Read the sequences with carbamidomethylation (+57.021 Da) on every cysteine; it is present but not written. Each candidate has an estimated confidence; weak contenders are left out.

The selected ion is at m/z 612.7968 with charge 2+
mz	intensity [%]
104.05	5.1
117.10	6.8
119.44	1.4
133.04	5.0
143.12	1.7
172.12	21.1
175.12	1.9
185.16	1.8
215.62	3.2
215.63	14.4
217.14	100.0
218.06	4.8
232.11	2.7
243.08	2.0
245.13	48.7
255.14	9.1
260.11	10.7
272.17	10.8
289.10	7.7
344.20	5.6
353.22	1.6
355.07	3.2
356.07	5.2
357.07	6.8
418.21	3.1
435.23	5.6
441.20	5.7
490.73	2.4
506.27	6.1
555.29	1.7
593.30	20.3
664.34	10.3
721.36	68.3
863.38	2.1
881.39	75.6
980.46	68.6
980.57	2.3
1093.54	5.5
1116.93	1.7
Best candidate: MIVCGASAYPR (confident)
PTMs: only the fixed ones
Elemental formula: C52H85N15O15S2
Monoisotopic mass: 1223.5791 Da
Mass error: -0.0 ppm
Share of listed intensity explained: 87%
Protein: Serine hydroxymethyltransferase (glyA, B9L9J3)
Location: 165-175
Measured neutral mass: 1223.579 Da
Matched peaks: 217.14 a2; 881.39 y8; 980.46 y9; 721.36 y7; 245.13 b2; 593.30 y5; 272.17 y2; 260.11 internal VC; 664.34 y6; 255.14 y2-NH3; 289.10 internal CGA; 506.27 y4; 441.20 y8++; 435.23 y3; 344.20 b3; 1093.54 y10; 104.05 M immonium; 133.04 C(cam) immonium; 218.06 internal CG; 418.21 y3-NH3; 232.11 internal VC-CO; 490.73 y9++; 863.38 y8-H2O; 175.12 y1

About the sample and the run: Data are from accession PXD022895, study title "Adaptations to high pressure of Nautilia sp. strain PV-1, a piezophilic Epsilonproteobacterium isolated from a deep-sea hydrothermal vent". organism=Nautilia sp. PV-1. Sample details: strain: PV-1; material: cells; genome: NZ_CP026530. Cleaved with trypsin. Instrument for these spectra: Q Exactive HF.